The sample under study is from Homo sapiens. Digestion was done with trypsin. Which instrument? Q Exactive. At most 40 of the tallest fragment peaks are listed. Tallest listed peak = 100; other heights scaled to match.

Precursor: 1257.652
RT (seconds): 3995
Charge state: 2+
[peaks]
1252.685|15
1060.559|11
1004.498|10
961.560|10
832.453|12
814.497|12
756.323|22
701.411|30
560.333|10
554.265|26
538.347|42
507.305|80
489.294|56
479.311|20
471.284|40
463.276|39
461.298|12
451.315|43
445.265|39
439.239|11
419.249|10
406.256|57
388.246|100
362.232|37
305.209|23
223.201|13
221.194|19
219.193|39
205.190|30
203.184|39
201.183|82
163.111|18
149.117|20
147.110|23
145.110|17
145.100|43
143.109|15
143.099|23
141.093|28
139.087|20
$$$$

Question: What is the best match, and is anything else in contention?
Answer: [iTRAQ8plex]-TTPPMLDSDGSFFLYSK[iTRAQ8plex] [confident]

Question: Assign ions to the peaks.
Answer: [(305.209, "intact tag"), (406.256, "b1"), (451.315, "y1"), (479.311, "a2"), (489.294, "b2-18"), (507.305, "b2"), (538.347, "y2"), (554.265, "int(PPMLD)"), (701.411, "b4"), (814.497, "y4"), (832.453, "b5"), (961.560, "y5"), (1004.498, "y15^2"), (1060.559, "b7"), (1252.685, "y8")]

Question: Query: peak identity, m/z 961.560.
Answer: The ion observed at m/z 961.560 is y5. It represents the last 5 residues (FLYSK), charge 1+.

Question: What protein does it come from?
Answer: Immunoglobulin heavy constant gamma 2 (IGHG2, P01859), residues 272 to 288; number of other genes with the same peptide: 1.

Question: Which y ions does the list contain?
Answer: y1, y2, y4, y5, y8 and y15.

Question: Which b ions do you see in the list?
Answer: b1, b2, b4, b5 and b7.